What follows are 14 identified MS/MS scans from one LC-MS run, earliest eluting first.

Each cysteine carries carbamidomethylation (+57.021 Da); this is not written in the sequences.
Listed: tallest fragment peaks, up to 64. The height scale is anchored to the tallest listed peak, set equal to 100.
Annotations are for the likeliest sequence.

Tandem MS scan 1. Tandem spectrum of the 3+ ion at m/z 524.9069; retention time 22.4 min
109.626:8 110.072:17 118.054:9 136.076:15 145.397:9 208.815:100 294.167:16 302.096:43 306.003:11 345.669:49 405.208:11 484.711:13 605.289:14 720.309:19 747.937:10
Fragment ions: b6²⁺ at 345.669, y6 at 720.309, immonium H at 110.072, b2 at 294.167, immonium Y at 136.076, y5 at 605.289, b8²⁺ at 484.711, y3 at 405.208
ID: HRPPSDYDAETER
Conf.: 90%
Formula: C65H97N21O25; Matched intensity: 45%

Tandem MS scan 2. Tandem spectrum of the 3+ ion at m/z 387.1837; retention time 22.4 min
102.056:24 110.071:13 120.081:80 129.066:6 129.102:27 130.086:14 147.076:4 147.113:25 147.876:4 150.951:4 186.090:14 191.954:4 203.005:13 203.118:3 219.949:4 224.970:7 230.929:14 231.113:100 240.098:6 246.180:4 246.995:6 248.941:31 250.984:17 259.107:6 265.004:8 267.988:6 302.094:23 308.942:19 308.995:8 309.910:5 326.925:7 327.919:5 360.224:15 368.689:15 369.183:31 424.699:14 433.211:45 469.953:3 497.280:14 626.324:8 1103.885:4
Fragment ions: immonium F at 120.081, y7-H2O²⁺ at 433.211, y6-NH3²⁺ at 369.183, y1-H2O at 129.102, y1 at 147.113, a1 at 102.056, y3 at 360.224, y6-H2O²⁺ at 368.689, y1-NH3 at 130.086, y4 at 497.280, immonium H at 110.071, y5 at 626.324, b2-H2O at 259.107, y2 at 246.180
ID: EFEQEHNVK
Conf.: 99%
Formula: C50H74N14O18; Matched intensity: 49%

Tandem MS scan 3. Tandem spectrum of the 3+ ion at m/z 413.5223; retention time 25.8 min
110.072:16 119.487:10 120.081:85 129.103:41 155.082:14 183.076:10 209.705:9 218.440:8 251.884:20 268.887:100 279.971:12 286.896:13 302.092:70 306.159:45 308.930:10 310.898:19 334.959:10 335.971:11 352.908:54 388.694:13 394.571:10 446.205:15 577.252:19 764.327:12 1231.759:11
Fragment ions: immonium F at 120.081, y1-H2O at 129.103, y5 at 577.252, y8²⁺ at 446.205, y7²⁺ at 388.694, b2-H2O at 183.076
ID: EAFDAKDDAEK
Conf.: 90%
Formula: C52H79N13O22; Matched intensity: 29%

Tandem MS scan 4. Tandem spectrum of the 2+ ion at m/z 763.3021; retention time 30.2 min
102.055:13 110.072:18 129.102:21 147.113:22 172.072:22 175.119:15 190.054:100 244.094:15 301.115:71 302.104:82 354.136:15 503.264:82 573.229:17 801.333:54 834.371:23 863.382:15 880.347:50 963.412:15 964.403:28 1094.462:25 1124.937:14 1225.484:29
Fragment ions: b3 at 301.115, y8 at 880.347, y11 at 1225.484, y1 at 147.113, b2 at 172.072, y1-H2O at 129.102, immonium E at 102.055
ID: NGEMDVDEGCSQGK
Conf.: 90%
Formula: C57H92N18O27S2; Matched intensity: 31%

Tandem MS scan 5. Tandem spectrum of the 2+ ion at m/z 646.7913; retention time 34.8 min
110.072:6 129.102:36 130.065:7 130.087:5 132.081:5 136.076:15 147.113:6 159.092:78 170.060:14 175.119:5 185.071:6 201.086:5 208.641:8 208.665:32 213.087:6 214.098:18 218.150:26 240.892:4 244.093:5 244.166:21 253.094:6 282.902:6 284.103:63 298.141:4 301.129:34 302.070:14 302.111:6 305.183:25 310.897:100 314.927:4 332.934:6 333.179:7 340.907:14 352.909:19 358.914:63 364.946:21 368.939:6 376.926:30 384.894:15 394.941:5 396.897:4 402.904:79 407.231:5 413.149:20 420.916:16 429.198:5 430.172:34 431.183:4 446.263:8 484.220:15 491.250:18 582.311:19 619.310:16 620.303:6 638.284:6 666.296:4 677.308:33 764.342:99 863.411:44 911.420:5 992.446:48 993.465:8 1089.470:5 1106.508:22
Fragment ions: y8 at 764.342, immonium W at 159.092, b2-NH3 at 284.103, y10 at 992.446, y9 at 863.411, y1-H2O at 129.102, b2 at 301.129, b3 at 430.172, y7 at 677.308, y3 at 305.183, y11 at 1106.508, b3-NH3 at 413.149, y5 at 491.250, y1 at 147.113, prec-NH3²⁺ at 638.284, y1-NH3 at 130.087, b10 at 1089.470, int NE at 244.093
ID: WNEVSGEGETGK
Conf.: 99%
Formula: C54H81N15O22; Matched intensity: 45%

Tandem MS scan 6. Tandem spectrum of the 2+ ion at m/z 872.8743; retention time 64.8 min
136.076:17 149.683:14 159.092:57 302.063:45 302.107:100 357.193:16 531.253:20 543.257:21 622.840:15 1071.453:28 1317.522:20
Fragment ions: immonium W at 159.092, y11 at 1071.453, b5 at 543.257, y13 at 1317.522, b3 at 357.193
ID: AVWADMGPAMSDHGDGK
Conf.: 90%
Formula: C73H109N21O25S2; Matched intensity: 40%

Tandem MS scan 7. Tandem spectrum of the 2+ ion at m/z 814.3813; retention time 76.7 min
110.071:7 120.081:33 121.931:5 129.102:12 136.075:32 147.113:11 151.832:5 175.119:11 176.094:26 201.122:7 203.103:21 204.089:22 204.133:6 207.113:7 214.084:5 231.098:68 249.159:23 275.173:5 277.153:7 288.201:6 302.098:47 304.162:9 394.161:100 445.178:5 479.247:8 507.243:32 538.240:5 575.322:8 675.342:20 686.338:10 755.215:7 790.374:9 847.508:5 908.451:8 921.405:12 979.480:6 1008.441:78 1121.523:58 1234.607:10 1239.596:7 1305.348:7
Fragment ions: b3 at 394.161, y9 at 1008.441, b2 at 231.098, y10 at 1121.523, int DAD at 302.098, b4 at 507.243, immonium Y at 136.075, int YI-CO at 249.159, a2 at 203.103, y6 at 675.342, y8 at 921.405, y1 at 175.119, y11 at 1234.607, y7 at 790.374, a4 at 479.247, int IS at 201.122, int YI at 277.153
ID: TEYIISMDADNISR
Conf.: 99%
Formula: C68H110N18O26S; Matched intensity: 70%; Source protein: Tubby-like F-box protein 10 (TULP10, Q9FRH7)

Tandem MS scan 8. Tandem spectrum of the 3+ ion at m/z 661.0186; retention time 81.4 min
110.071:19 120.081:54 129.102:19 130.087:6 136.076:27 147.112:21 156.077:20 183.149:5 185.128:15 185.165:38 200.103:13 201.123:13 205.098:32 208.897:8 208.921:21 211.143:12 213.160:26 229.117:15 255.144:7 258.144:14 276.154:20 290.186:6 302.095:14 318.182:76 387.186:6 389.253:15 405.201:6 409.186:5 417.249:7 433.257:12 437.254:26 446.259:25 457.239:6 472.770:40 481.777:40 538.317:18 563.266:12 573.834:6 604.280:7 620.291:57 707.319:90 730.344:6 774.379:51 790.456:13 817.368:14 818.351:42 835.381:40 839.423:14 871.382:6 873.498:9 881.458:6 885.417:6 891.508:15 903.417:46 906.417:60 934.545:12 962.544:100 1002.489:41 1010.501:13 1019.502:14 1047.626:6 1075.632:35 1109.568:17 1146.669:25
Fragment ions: b8 at 962.544, y7 at 707.319, y9 at 906.417, y6 at 620.291, immonium F at 120.081, y8-NH3 at 818.351, y10-NH3 at 1002.489, y8 at 835.381, b8²⁺ at 481.777, b8-H2O²⁺ at 472.770, b9 at 1075.632, immonium Y at 136.076, b7-H2O²⁺ at 437.254, b10 at 1146.669, b7²⁺ at 446.259, y1 at 147.112, y2 at 276.154, y1-H2O at 129.102, b9²⁺ at 538.317, int AL at 185.128, b7 at 891.508, y8-H2O at 817.368, y10 at 1019.502, y2-H2O at 258.144, b6 at 790.456, int AQ at 200.103, y5 at 563.266, b3 at 433.257, int PL at 211.143, b7-H2O at 873.498, y1-NH3 at 130.087, b10²⁺ at 573.834, y3 at 405.201, y3-H2O at 387.186, int PL-CO at 183.149, y8-H2O²⁺ at 409.186
ID: YLRPLFTALAQSGGTEEK
Conf.: 99%
Formula: C89H141N23O28; Matched intensity: 65%

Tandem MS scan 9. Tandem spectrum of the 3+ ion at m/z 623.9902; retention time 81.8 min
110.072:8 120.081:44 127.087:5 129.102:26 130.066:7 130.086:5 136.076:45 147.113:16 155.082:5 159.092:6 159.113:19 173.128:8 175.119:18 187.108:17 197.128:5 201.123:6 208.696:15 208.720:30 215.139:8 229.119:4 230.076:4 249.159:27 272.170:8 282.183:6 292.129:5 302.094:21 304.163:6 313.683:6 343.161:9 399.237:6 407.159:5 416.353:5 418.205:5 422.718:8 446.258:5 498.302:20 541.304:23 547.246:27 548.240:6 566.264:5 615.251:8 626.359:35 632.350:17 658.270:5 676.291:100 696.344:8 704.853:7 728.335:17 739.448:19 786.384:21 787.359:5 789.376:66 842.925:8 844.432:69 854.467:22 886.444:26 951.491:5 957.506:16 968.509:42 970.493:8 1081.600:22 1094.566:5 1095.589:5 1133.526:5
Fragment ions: y5 at 676.291, y6 at 789.376, b8 at 968.509, b5 at 626.359, y4 at 547.246, b9²⁺ at 541.304, b9 at 1081.600, b7 at 854.467, b4 at 498.302, b6 at 739.448, y1 at 175.119, int LDN at 343.161, b3 at 399.237, int EV-CO at 201.123, y2 at 304.163, b5²⁺ at 313.683, y9²⁺ at 566.264, y3 at 418.205, b2-NH3²⁺ at 127.087, b8-NH3 at 951.491, y5-H2O at 658.270, int EV at 229.119, int DN at 230.076
ID: RLEVQLDNLIEENER
Conf.: 90%
Formula: C78H132N24O29; Matched intensity: 44%

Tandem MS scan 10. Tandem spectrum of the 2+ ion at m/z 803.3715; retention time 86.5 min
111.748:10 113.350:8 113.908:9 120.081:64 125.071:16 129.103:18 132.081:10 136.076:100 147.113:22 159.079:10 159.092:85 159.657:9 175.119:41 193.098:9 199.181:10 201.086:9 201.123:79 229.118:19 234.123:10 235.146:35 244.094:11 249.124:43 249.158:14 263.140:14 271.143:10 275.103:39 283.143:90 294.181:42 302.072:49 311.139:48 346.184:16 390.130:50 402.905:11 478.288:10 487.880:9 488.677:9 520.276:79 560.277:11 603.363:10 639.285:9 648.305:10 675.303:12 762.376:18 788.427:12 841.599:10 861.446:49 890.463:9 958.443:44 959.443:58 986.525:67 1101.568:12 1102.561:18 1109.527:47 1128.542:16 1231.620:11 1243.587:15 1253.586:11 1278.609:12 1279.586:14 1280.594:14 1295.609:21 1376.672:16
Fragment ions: immonium Y at 136.076, a2 at 283.143, immonium W at 159.092, y4 at 520.276, immonium F at 120.081, y7 at 861.446, b2 at 311.139, y9 at 1109.527, y2 at 294.181, y1 at 147.113, y10 at 1295.609, y1-H2O at 129.103, y6 at 762.376, y10²⁺ at 648.305
ID: YFWTM(ox)VNQPEFK
Conf.: 99%
Formula: C77H104N16O20S; Matched intensity: 42%
Likely interfering peptide: VYVGNLPWDVDNGR [z=2] - y1 at 175.119, b2 at 263.140, y3 at 346.184, y5 at 560.277, y6 at 675.303, y8 at 958.443

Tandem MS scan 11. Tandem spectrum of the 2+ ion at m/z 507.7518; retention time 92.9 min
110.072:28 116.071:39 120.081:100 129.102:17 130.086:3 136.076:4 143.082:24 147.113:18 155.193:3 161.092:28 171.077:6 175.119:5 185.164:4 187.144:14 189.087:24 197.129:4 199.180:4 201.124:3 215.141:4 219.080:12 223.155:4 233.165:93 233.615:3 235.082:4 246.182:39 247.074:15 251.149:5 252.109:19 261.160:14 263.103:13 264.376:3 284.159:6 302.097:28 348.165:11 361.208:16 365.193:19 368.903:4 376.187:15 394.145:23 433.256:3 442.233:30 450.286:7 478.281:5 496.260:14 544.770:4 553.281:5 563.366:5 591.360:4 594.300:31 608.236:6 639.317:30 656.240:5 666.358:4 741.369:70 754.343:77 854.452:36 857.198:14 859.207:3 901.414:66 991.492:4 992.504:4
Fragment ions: immonium F at 120.081, a2 at 233.165, y6 at 754.343, y7 at 901.414, y2 at 246.182, y5 at 639.317, int FDM at 394.145, y1 at 147.113, y1-H2O at 129.102, y3 at 361.208, int DM at 247.074, b3 at 376.187, b2 at 261.160, int FD at 263.103, int DM-CO at 219.080, y1-NH3 at 130.086
ID: IFDMFDVK
Conf.: 99%
Formula: C48H71N9O13S; Matched intensity: 50%

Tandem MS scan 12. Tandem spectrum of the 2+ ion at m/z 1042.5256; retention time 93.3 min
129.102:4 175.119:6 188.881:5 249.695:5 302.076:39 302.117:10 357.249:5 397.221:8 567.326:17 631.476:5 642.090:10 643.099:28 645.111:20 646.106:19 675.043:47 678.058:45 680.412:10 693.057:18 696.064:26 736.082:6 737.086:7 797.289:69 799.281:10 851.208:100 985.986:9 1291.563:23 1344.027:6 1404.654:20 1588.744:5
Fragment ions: y11 at 1291.563, y12 at 1404.654, b5 at 567.326, b6 at 680.412, y17²⁺ at 985.986, b3 at 397.221, y1 at 175.119, y14 at 1588.744
ID: IPWVAILGNHDQESTFTR
Conf.: 90%
Formula: C94H142N26O28; Matched intensity: 17%

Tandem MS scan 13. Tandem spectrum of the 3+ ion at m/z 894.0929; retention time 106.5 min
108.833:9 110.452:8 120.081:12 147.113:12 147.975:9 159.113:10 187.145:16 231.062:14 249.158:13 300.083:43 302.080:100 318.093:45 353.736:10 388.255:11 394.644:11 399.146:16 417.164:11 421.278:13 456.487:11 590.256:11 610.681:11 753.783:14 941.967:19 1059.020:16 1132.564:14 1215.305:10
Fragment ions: b3 at 318.093, b3-H2O at 300.083, y15²⁺ at 941.967, b4-H2O at 399.146, y17²⁺ at 1059.020, b2 at 231.062, y18²⁺ at 1132.564, immonium F at 120.081, y1 at 147.113, b4 at 417.164, y3 at 388.255
ID: DDSVFSFPQNQHAVFNCLWLQK
Conf.: 90%
Formula: C122H174N32O35S; Matched intensity: 46%

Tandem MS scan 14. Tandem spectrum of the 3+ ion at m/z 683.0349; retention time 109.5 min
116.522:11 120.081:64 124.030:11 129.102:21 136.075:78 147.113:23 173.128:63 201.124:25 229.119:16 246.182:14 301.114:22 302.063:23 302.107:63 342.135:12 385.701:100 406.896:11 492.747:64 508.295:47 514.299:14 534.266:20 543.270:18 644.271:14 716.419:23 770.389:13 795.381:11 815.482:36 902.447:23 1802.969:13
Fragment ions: b6²⁺ at 385.701, b8²⁺ at 492.747, immonium F at 120.081, b4 at 508.295, y7 at 815.482, int VE-CO at 201.124, y1 at 147.113, y6 at 716.419, y1-H2O at 129.102, b9-H2O²⁺ at 534.266, b9²⁺ at 543.270, int VE at 229.119, y2 at 246.182, b6 at 770.389, b13²⁺ at 795.381
ID: RLTHFDVDTFVEEVLVK
Conf.: 99%
Formula: C94H147N23O28; Matched intensity: 58%

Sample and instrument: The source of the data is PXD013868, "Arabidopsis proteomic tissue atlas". Organism(s): Arabidopsis thaliana. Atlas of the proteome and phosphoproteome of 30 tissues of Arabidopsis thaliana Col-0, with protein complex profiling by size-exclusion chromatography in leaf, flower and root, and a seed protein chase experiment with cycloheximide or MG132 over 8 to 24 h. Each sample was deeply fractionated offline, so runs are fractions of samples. Conditions of this sample: strain: Columbia-0; genotype: wild type. Digested with trypsin. Instrument: Q Exactive HF, HCD.